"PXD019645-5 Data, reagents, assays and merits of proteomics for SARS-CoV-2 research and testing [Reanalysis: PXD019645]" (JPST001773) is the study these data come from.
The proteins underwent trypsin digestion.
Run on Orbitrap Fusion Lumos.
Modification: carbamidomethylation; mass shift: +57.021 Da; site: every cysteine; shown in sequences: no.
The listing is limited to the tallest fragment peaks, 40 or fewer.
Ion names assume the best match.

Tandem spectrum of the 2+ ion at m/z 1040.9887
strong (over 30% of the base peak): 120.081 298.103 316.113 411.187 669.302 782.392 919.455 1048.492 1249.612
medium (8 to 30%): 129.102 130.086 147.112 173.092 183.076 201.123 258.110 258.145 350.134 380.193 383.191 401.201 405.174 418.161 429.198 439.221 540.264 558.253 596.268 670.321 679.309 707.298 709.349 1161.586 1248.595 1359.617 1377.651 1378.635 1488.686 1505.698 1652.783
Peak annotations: 120.081 [immonium F]; 129.102 [y1-H2O]; 130.086 [y1-NH3]; 147.112 [y1]; 173.092 [a2]; 183.076 [b2-H2O]; 201.123 [internal SL]; 258.110 [internal QE]; 258.145 [y2-H2O]; 298.103 [b3-H2O]; 316.113 [b3]; 380.193 [internal LEH]; 401.201 [a4]; 405.174 [internal FQE]; 411.187 [b4-H2O]; 429.198 [b4]; 439.221 [y3]; 540.264 [y4]; 558.253 [b5-H2O]; 669.302 [y5]; 782.392 [y6]; 919.455 [y7]; 1048.492 [y8]; 1161.586 [y9]; 1248.595 [y10]; 1359.617 [y11-H2O]; 1377.651 [y11]; 1488.686 [y12-NH3]; 1505.698 [y12]; 1652.783 [y13]
ID: EADLFQESLEHIETYEK
Certainty: 0.99
Mods: none
Theoretical neutral mass: 2079.9637 Da
Share of listed intensity explained: 82%
Cleavages seen: 13 of 16
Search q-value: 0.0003
Neutral mass: 2079.963 Da